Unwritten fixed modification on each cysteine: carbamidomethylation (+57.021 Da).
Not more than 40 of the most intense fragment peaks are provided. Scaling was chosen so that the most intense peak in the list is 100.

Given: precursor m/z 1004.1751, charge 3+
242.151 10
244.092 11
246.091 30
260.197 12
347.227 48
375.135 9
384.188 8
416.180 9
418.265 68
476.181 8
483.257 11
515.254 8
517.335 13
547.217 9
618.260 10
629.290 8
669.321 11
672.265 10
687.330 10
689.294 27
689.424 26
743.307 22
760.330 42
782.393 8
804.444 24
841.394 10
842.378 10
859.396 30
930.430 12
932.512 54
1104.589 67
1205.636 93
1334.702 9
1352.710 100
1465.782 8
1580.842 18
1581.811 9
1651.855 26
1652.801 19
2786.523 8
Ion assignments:
| m/z | ion |
|---|---|
| 1352.71 | y13 |
| 1205.64 | y12 |
| 418.27 | y4 |
| 1104.59 | y11 |
| 932.51 | y9 |
| 347.23 | y3 |
| 760.33 | b8 |
| 246.09 | b2 |
| 859.40 | b9 |
| 689.29 | b7 |
| 689.42 | y7 |
| 1651.86 | y16 |
| 804.44 | y8 |
| 743.31 | b8-NH3 |
| 1580.84 | y15 |
| 517.34 | y5 |
| 260.20 | y2 |
| 930.43 | b10 |
| 244.09 | int NE |
| 672.27 | b7-NH3 |
| 618.26 | b6 |
| 841.39 | b9-H2O |
| 242.15 | int AAV |
| 842.38 | b9-NH3 |
| 375.14 | b3 |
| 416.18 | int NETA |
| 1334.70 | y13-H2O |
| 547.22 | b5 |
| 1465.78 | y14 |
| 476.18 | b4 |
| 782.39 | y15-NH3²⁺ |
Match: MNETAAAAVAGTATVADIFTTAQDTAVASLK (prob. 0.99)
Mods: none
Formula: C128H212N34O47S
Theoretical neutral mass: 3009.4965 Da
Share of listed intensity explained: 90%
Bond coverage: 22 of 30
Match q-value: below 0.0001
Residues the ladder does not order: M1-N2, G11-V15, T21-A22, T25-A26, L30-K31

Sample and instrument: Taxonomy: Microbacterium sp. Sample details: strain: HG3. Protein cleavage by trypsin. The instrument in this experiment was Q Exactive HF.